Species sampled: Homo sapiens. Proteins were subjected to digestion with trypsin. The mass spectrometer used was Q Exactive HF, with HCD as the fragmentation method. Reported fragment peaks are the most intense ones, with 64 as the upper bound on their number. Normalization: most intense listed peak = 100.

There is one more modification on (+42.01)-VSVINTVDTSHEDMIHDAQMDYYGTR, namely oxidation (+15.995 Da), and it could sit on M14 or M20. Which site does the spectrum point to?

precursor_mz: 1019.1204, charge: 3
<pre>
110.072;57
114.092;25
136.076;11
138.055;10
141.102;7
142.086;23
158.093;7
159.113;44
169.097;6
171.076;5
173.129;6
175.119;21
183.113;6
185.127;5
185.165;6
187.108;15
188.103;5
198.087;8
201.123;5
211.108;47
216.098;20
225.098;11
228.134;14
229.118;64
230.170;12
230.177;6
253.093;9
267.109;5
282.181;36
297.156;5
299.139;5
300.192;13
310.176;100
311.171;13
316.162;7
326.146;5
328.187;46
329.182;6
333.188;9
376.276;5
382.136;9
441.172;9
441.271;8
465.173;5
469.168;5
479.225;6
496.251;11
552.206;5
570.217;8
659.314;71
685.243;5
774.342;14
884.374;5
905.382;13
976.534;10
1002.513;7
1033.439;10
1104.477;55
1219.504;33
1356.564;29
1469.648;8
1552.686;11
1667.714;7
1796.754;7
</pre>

Site assignment: M14 ((+42.01)-VSVINTVDTSHEDM(+15.99)IHDAQMDYYGTR). The observation of y9 at 1104.477, y10 at 1219.504 and y11 at 1356.564 is consistent with M14 and inconsistent with M20.

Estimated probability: 99%
Fragment ions: 310.176 -> b3-H2O | 659.314 -> y5 | 229.118 -> b2 | 110.072 -> Imm-H | 1104.477 -> y9 | 211.108 -> b2-H2O | 328.187 -> b3 | 159.113 -> int. SV-CO | 1219.504 -> y10 | 1356.564 -> y11 | 114.092 -> a1 | 142.086 -> b1 | 175.119 -> y1 | 216.098 -> int. NT | 187.108 -> int. SV | 774.342 -> y6 | 228.134 -> int. IN | 905.382 -> y7 | 311.171 -> int. INT-H2O | 300.192 -> a3 | 1552.686 -> y13-CH4SO | 225.098 -> int. SH | 496.251 -> y4 | 136.076 -> Imm-Y | 1033.439 -> y8 | 441.172 -> int. DTSH | 382.136 -> int. HED | 253.093 -> int. HD | 333.188 -> y3 | 198.087 -> int. NT-H2O | 441.271 -> b4 | 1469.648 -> y12 | 1796.754 -> y15-CH4SO | 158.093 -> y1-NH3 | 1667.714 -> y14-CH4SO | 316.162 -> y3-NH3 | 329.182 -> int. INT | 479.225 -> y4-NH3 | 169.097 -> int. SV-H2O | 267.109 -> int. HE | 469.168 -> int. SHED | 201.123 -> a2 | 188.103 -> int. NT-CO | 326.146 -> int. TSH